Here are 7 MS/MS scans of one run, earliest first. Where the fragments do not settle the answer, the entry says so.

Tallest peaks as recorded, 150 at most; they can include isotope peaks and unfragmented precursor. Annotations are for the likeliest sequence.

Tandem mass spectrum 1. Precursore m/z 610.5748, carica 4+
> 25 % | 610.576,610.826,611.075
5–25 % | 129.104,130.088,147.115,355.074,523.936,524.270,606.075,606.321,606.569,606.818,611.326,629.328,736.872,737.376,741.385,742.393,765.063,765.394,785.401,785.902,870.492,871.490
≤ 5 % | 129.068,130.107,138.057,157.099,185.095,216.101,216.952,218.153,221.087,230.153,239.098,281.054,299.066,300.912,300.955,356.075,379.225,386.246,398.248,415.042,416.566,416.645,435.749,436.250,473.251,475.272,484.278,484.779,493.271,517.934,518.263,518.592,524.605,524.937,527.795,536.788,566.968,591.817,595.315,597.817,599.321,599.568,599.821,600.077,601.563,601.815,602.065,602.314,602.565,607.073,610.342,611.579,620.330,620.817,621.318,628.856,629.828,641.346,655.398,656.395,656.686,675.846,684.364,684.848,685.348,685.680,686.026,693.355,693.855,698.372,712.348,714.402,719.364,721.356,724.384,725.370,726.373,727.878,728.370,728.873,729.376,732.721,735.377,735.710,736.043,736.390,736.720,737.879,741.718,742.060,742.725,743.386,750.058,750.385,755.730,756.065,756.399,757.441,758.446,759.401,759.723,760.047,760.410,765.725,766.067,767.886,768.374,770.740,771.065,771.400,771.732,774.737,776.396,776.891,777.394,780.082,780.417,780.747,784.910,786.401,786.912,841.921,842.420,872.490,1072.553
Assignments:
ion	m/z
y1	147.12
y2	218.15
y4	386.25
y6	656.40
y7	757.44
y7++	379.23
y8++	436.25
y9++	493.27
y10	1072.55
y10++	536.79
y12++	629.33
y13++	693.36
y14++	736.87
y15++	785.40
y15+++	523.94
y22+++	780.08
b2	216.10
b4	473.25
b6	641.35
b7	742.39
b8	870.49
b8++	435.75
b9++	484.28
b10++	527.80
b11++	591.82
b12++	620.33
b13++	684.36
b14++	727.88
b15++	784.91
b16++	841.92
b19+++	685.35
b21+++	741.39
b22+++	765.06
y1-H2O	129.10
y1-NH3	130.09
y12-NH3++	620.82
y13-NH3++	684.85
y14-NH3++	728.37
y15-H2O++	776.40
y15-NH3++	776.89
b7-H2O	724.38
b7-NH3	725.37
b9-H2O++	475.27
b13-NH3++	675.85
b14-NH3++	719.36
a7	714.40
precursor-H2O++++	606.08
precursor-NH3++++	606.32
precursor++++	610.58
int. PS-CO	157.10
int. PS	185.10
int. TK	230.15
int. PATK	398.25
y1-H2O 13C	130.11
b9++ 13C	484.78
y15+++ 13C	524.27
y15+++ 13C2	524.61
y15+++ 13C3	524.94
precursor-NH3++++ 13C	606.57
precursor-NH3++++ 13C2	606.82
precursor-NH3++++ 13C3	607.07
precursor++++ 13C	610.83
precursor++++ 13C2	611.08
precursor++++ 13C3	611.33
y12-NH3++ 13C	621.32
y12++ 13C	629.83
b19+++ 13C	685.68
y13++ 13C	693.86
b7-NH3 13C	726.37
y14-NH3++ 13C	728.87
y14-NH3++ 13C2	729.38
y14++ 13C	737.38
y14++ 13C2	737.88
b21+++ 13C	741.72
y7 13C	758.45
b22+++ 13C	765.39
b22+++ 13C2	765.73
y15-NH3++ 13C	777.39
y22+++ 13C	780.42
y22+++ 13C2	780.75
y15++ 13C	785.90
y15++ 13C2	786.40
b16++ 13C	842.42
b8 13C	871.49
b8 13C2	872.49
ID: TNTRPATKPSQGQSNNTNRPAAK (prob. 0.99)
PTMs: none | Precursor mass error: +13.4 ppm | Matched intensity: 83% | Backbone bonds with an ion: 18 of 22 | Protein: Translation initiation factor IF-2 (infB, A0AAW9JZQ6)

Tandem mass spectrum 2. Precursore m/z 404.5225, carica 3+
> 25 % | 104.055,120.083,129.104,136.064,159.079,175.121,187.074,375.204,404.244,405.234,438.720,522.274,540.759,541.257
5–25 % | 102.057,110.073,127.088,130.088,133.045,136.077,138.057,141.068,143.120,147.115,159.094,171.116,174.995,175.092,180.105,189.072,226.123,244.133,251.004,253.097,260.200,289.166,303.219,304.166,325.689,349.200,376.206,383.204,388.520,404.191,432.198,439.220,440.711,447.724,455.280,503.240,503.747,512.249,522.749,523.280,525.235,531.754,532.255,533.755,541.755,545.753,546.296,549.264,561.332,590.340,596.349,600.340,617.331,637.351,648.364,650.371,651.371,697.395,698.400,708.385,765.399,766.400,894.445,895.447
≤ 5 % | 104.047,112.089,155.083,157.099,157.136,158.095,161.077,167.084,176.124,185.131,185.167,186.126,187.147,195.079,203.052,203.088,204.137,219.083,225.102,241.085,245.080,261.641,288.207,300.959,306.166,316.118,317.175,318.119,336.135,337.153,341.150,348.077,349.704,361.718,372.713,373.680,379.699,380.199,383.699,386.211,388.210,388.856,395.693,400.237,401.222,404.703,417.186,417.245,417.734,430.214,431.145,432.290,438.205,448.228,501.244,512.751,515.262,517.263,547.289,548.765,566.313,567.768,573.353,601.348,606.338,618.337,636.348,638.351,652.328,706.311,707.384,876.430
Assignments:
ion	m/z
y1	175.12
y2	304.17
y3	375.20
y4	522.27
y4++	261.64
y5	650.37
y5++	325.69
y6	765.40
y6++	383.20
y7	894.45
y7++	447.72
y8++	512.25
y9++	540.76
b2	189.07
b3	318.12
y1-NH3	158.10
y5-NH3++	317.18
y7-H2O	876.43
y7-H2O++	438.72
y8-H2O++	503.24
y9-H2O++	531.75
a2	161.08
int. GE-CO	159.08
int. GE	187.07
int. DK	244.13
int. ED	245.08
int. GEE	316.12
int. GEED	431.15
immonium E	102.06
immonium M	104.06
immonium R-NH3	112.09
immonium F	120.08
y1 13C	176.12
y3 13C	376.21
y7-H2O++ 13C	439.22
y7++ 13C	448.23
y8++ 13C	512.75
y4 13C	523.28
y9-H2O++ 13C	532.26
y9++ 13C	541.26
y9++ 13C2	541.76
y5 13C	651.37
y6 13C	766.40
y7 13C	895.45
ID: MGEEDKFAER (prob. 0.99)
PTMs: none | Precursor mass error: +13.9 ppm | Matched intensity: 49% | Backbone bonds with an ion: 9 of 9

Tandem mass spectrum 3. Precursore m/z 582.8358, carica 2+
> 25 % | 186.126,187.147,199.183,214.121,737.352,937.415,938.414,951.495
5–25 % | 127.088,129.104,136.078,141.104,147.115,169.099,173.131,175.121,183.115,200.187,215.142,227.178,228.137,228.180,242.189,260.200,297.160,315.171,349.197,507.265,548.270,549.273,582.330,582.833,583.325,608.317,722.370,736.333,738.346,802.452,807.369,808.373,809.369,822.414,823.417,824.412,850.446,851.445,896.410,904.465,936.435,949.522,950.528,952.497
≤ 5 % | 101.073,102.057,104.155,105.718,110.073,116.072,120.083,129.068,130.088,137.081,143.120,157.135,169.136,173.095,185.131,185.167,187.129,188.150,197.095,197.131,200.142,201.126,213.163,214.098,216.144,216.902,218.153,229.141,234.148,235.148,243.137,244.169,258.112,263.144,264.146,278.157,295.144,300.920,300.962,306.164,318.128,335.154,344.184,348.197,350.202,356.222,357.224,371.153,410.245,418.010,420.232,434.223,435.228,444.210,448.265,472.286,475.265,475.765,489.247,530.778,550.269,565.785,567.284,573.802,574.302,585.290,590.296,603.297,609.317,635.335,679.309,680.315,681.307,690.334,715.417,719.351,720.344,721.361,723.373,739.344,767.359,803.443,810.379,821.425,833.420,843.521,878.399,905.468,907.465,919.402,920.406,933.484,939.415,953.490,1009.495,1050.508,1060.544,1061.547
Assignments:
ion	m/z
y1	147.12
y2	260.20
y4	472.29
y6	715.42
y7	802.45
y8	949.52
y8++	475.27
b2	215.14
b8	904.47
y1-H2O	129.10
y1-NH3	130.09
y2-H2O	242.19
b2-H2O	197.13
a2	187.15
precursor++	582.33
immonium F	120.08
a2 13C	188.15
b2 13C	216.14
y8++ 13C	475.77
precursor++ 13C	582.83
b8 13C	905.47
y8 13C	950.53
ID: TIFSSRPDLK selected as M+1 (prob. 0.60)

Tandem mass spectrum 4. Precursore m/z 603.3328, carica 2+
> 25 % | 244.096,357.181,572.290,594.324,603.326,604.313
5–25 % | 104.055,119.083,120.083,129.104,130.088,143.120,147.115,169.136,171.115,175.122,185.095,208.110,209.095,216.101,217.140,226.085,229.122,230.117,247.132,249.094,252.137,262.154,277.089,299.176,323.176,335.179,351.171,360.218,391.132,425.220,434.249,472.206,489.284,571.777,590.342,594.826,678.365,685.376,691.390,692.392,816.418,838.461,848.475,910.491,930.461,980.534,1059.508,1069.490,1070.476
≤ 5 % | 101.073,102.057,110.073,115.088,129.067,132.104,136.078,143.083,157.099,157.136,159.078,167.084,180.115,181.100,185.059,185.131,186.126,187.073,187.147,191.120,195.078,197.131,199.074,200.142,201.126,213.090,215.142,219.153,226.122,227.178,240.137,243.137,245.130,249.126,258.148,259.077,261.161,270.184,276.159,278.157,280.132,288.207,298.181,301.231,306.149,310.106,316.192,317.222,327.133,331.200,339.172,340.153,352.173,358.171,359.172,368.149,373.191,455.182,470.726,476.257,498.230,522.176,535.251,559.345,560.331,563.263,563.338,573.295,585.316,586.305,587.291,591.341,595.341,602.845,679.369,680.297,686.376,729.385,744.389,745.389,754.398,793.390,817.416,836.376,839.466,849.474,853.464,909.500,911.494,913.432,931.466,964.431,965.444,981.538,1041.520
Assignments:
ion	m/z
y1	147.12
y2	278.16
y3	335.18
y4	434.25
y6	590.34
y7	691.39
y8	838.46
y9	909.50
y10	980.53
b2	226.12
y1-H2O	129.10
y1-NH3	130.09
b2-H2O	208.11
b2-NH3	209.10
b3-NH3	280.13
b4-NH3	351.17
b8-H2O	754.40
b9-H2O	853.46
b10-H2O	910.49
a1	101.07
precursor-H2O++	594.32
precursor++	603.33
int. PAA	240.14
int. TGV	258.15
int. FTG	306.15
immonium M	104.06
immonium F	120.08
b4-NH3 13C	352.17
y6 13C	591.34
precursor-H2O++ 13C	594.83
y7 13C	692.39
y8 13C	839.47
b10-H2O 13C	911.49
y10 13C	981.54
ID: QPAAFTGVVGMK (prob. 0.99)
PTMs: none | Precursor mass error: +19.6 ppm | Matched intensity: 31% | Backbone bonds with an ion: 9 of 11 | Protein: Glutamyl-tRNA(Gln) amidotransferase subunit A (gatA, A0AAW9K2H9)

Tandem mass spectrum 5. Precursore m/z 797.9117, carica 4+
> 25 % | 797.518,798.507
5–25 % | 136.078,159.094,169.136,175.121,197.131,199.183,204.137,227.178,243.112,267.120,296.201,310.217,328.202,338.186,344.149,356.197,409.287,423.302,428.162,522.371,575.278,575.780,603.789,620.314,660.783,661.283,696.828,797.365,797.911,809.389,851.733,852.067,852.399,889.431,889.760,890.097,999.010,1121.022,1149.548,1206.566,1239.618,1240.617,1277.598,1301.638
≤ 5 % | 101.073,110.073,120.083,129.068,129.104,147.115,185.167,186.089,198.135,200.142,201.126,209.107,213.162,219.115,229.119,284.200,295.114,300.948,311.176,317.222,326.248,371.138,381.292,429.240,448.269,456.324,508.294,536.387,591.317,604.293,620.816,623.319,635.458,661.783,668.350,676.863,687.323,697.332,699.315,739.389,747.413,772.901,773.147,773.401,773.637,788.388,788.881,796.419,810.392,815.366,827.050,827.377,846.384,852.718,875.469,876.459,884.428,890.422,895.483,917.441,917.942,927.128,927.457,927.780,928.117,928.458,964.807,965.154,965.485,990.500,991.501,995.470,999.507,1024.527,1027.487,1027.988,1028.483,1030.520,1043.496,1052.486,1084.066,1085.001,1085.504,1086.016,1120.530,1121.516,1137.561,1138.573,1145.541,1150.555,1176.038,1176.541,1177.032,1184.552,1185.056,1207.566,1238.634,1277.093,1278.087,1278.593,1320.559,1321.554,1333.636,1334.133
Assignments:
ion	m/z
y1	147.12
y2	204.14
y3	317.22
y4	448.27
y6	668.35
y7	739.39
y9	1030.52
y10	1145.54
y12++	699.32
y16++	917.44
y18++	1027.49
y19++	1085.00
y20++	1120.53
y21++	1184.55
y23++	1277.09
y23+++	851.73
y24++	1333.64
y24+++	889.43
y25+++	927.13
y26+++	964.81
b2	197.13
b3	296.20
b4	409.29
b5	522.37
b6	635.46
y1-H2O	129.10
y21-NH3++	1176.04
a2	169.14
a4	381.29
int. ILG	284.20
int. PVI	310.22
int. VII	326.25
int. HSI	338.19
int. PVII	423.30
int. PVIIL	536.39
immonium Q	101.07
immonium H	110.07
immonium Y	136.08
b2 13C	198.14
y23+++ 13C	852.07
y23+++ 13C2	852.40
y24+++ 13C	889.76
y24+++ 13C2	890.10
y16++ 13C	917.94
y25+++ 13C	927.46
y18++ 13C	1027.99
y18++ 13C2	1028.48
y19++ 13C	1085.50
y20++ 13C	1121.02
y20++ 13C2	1121.52
y21-NH3++ 13C	1176.54
y21++ 13C	1185.06
y23++ 13C	1277.60
y24++ 13C	1334.13
ID: VPVIILGQQADGYHSIVHDDYQAGYMLGK selected as M+1 (prob. 0.98)
PTMs: none | Matched intensity: 30% | Backbone bonds with an ion: 19 of 28 | Protein: LacI family DNA-binding transcriptional regulator (RAK27_02510, A0AAW9K2I6)

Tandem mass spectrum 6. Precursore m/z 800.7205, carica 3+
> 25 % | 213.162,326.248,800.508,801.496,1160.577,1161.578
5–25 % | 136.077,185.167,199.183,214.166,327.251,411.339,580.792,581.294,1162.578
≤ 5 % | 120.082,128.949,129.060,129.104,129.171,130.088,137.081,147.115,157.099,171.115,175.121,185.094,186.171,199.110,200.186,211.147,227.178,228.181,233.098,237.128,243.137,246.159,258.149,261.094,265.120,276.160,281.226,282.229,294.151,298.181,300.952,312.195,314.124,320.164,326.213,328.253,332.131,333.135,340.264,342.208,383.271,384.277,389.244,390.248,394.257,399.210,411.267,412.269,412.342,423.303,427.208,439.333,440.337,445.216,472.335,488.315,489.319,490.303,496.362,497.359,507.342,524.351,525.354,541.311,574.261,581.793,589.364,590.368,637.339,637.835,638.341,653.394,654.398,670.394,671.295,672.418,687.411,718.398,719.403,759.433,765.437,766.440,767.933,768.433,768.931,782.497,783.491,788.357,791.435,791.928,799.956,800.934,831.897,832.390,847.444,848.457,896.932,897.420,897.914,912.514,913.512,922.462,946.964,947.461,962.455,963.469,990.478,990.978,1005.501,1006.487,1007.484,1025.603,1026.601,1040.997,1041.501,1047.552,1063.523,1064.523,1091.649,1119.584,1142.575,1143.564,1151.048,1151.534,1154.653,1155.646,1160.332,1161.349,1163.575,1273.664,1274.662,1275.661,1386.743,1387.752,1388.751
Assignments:
ion	m/z
y1	147.12
y2	276.16
y3	389.24
y8	1006.49
y14++	831.90
y15++	897.42
y17++	990.48
y18++	1041.00
y20++	1151.05
b2	157.10
b3	320.16
y1-NH3	130.09
y2-H2O	258.15
a2	129.10
immonium F	120.08
immonium Y	136.08
immonium Y 13C	137.08
y15++ 13C	897.91
y17++ 13C	990.98
y8 13C	1007.48
y18++ 13C	1041.50
ID: VGYTSVMFDGSHLPFEEN[Deamidated]LEK (prob. 0.80)

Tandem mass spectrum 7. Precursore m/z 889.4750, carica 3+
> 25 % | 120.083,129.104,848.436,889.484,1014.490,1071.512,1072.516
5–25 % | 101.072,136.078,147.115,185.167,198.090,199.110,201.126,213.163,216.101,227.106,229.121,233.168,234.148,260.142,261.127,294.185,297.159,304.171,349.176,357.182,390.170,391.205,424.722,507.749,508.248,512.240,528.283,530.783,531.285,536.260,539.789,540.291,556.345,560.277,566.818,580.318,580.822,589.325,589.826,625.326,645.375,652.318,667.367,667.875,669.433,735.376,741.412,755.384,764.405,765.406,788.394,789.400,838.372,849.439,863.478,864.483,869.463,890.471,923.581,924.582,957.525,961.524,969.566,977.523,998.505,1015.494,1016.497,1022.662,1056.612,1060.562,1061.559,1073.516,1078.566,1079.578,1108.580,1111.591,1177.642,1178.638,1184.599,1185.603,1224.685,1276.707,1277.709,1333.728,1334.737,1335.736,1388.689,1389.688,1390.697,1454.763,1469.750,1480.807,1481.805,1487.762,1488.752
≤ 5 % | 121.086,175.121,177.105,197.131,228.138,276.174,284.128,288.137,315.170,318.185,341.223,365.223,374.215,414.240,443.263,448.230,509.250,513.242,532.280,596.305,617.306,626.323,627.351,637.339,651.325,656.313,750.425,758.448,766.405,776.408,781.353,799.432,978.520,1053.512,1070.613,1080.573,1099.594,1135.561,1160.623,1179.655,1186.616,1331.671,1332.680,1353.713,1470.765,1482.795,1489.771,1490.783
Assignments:
ion	m/z
y1	147.12
y2	234.15
y3	349.18
y4	512.24
y5	625.33
y6	788.39
y8	1014.49
y8++	507.75
y9	1071.51
y9++	536.26
y10	1184.60
y11	1331.67
y12	1388.69
y13	1487.76
b2	276.17
b3	391.21
b5	651.33
b6	764.41
b7	863.48
b8	977.52
b9	1078.57
b9++	539.79
b10	1177.64
b10++	589.33
b11	1276.71
b12	1333.73
b12++	667.37
b13	1480.81
y1-H2O	129.10
y9-H2O	1053.51
y13-H2O	1469.75
y13-H2O++	735.38
b9-H2O	1060.56
b9-H2O++	530.78
b10-NH3	1160.62
b10-H2O++	580.32
int. LV-CO	185.17
int. NT-H2O	198.09
int. PE-CO	199.11
int. TV	201.13
int. LV	213.16
int. NT	216.10
int. PE	227.11
int. PY	261.13
int. GPE	284.13
int. VNT-H2O	297.16
int. VGF	304.17
int. VNT	315.17
int. GFI	318.19
int. PYL	374.22
int. PEY	390.17
int. VNTV	414.24
int. PEYLYD	781.35
immonium F	120.08
immonium Y	136.08
immonium F 13C	121.09
y8++ 13C	508.25
y4 13C	513.24
b9-H2O++ 13C	531.29
b9++ 13C	540.29
b10-H2O++ 13C	580.82
b10++ 13C	589.83
b12++ 13C	667.88
b6 13C	765.41
b6 13C2	766.41
y6 13C	789.40
b7 13C	864.48
b8 13C	978.52
y8 13C	1015.49
y8 13C2	1016.50
b9-H2O 13C	1061.56
y9 13C	1072.52
y9 13C2	1073.52
b9 13C	1079.58
b9 13C2	1080.57
b10 13C	1178.64
y10 13C	1185.60
y10 13C2	1186.62
b11 13C	1277.71
y11 13C	1332.68
b12 13C	1334.74
b12 13C2	1335.74
y12 13C	1389.69
y12 13C2	1390.70
y13-H2O 13C	1470.77
b13 13C	1481.81
ID: KFDPYLVNTVVGFIGPEYLYDSK selected as M+2 (prob. 0.85); KYDPFLVNTVVGFIGPEYLYDSK selected as M+2 (prob. 0.15)
PTMs: none | Matched intensity: 66% | Backbone bonds with an ion: 19 of 22 | Protein: Ethanolamine ammonia-lyase large subunit (eutB, A0AAW9JR96)

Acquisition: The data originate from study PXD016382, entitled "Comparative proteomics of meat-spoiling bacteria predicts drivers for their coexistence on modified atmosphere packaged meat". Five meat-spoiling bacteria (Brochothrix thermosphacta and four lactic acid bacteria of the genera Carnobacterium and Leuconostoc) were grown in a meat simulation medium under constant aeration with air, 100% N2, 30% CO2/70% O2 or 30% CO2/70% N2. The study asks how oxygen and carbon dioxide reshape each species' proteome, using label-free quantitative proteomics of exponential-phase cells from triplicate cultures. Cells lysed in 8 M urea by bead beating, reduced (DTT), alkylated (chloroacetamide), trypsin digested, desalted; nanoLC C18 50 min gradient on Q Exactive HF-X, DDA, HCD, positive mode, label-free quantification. Sample conditions: material: bacterial cells; medium: meat simulation medium; time: exponential growth phase. Digestion protease: trypsin. Spectra were acquired by HCD fragmentation; the instrument was Q Exactive HF-X.